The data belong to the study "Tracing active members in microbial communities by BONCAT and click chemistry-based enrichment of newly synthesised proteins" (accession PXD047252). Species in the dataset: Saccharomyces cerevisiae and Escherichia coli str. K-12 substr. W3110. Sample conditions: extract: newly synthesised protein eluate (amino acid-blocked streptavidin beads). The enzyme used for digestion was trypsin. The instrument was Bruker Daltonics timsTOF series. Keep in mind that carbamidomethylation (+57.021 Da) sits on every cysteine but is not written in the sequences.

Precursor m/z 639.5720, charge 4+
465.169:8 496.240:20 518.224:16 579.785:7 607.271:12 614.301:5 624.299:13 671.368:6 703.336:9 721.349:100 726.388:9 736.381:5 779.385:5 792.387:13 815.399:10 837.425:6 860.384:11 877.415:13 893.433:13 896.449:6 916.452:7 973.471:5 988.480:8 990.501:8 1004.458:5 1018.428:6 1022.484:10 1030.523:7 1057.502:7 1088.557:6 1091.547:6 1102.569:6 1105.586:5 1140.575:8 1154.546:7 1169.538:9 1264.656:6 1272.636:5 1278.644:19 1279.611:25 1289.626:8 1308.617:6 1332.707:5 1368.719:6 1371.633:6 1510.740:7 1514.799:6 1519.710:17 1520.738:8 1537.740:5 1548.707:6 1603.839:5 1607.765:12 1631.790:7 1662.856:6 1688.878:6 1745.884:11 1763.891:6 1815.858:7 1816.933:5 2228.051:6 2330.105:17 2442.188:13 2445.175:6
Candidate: LLTWREETGKTAFETAPQYEGK, 0.90
PTMs: none
Calculated monoisotopic mass: 2554.2704 Da
Error: -4.5 ppm
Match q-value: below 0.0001
Protein match: Ketol-acid reductoisomerase (NADP(+)) (ilvC, P58256)
Protein positions: 327-348
Neutral mass: 2554.259 Da
Peak identities:
mz,ion
496.240,y4
518.224,int. PQYE
607.271,y5-NH3
624.299,y5
703.336,y6-H2O
721.349,y6
792.387,y7
893.433,y8
1004.458,y9-H2O
1022.484,y9
1030.523,b18++
1169.538,y10
1368.719,b12-H2O
1662.856,b14
1745.884,b15-H2O
1763.891,b15
1816.933,b16-H2O
2228.051,y19
2442.188,y21